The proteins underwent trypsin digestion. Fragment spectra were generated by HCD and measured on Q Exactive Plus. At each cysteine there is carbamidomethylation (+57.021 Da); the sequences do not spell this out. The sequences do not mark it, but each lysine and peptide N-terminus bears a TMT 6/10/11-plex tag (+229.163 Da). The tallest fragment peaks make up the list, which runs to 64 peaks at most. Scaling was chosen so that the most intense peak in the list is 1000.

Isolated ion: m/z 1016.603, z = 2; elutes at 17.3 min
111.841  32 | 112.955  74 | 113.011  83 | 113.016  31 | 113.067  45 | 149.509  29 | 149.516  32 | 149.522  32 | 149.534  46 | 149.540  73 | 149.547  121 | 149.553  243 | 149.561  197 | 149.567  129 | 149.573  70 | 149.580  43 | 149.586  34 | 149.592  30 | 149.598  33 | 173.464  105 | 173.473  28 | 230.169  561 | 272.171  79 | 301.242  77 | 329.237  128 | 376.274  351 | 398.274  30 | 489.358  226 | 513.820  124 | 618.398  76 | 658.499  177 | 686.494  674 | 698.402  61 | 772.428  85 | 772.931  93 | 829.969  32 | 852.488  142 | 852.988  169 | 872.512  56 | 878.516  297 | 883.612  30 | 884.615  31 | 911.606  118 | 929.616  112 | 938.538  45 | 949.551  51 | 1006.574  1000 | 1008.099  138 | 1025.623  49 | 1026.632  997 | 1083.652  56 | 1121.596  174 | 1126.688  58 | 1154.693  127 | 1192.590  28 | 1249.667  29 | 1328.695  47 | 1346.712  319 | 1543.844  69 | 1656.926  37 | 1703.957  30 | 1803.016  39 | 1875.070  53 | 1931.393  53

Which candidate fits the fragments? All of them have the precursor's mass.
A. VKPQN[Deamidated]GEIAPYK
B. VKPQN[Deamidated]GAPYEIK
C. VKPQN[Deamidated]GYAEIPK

B: VKPQN[Deamidated]GAPYEIK. Series b and y, matched ions: 14 for A, 20 for B and 14 for C.

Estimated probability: 0.99
Fragment annotation: 230.17 = tag ion, 301.24 = a1, 329.24 = b1, 376.27 = y1, 489.36 = y2, 618.40 = y3, 658.50 = a2, 686.49 = b2, 698.40 = int KPQN[Deamidated], 772.43 = b10 2+, 772.93 = b10 2+ M+1, 852.49 = y11 2+, 852.99 = y11 2+ M+1, 878.52 = y5, 883.61 = a4, 884.62 = a4 M+1, 911.61 = b4, 949.55 = y6, 1006.57 = y7, 1026.63 = b5, 1083.65 = b6, 1121.60 = y8, 1126.69 = a7, 1154.69 = b7, 1249.67 = y9, 1328.70 = y10-H2O, 1346.71 = y10, 1543.84 = b10, 1656.93 = b11, 1703.96 = y11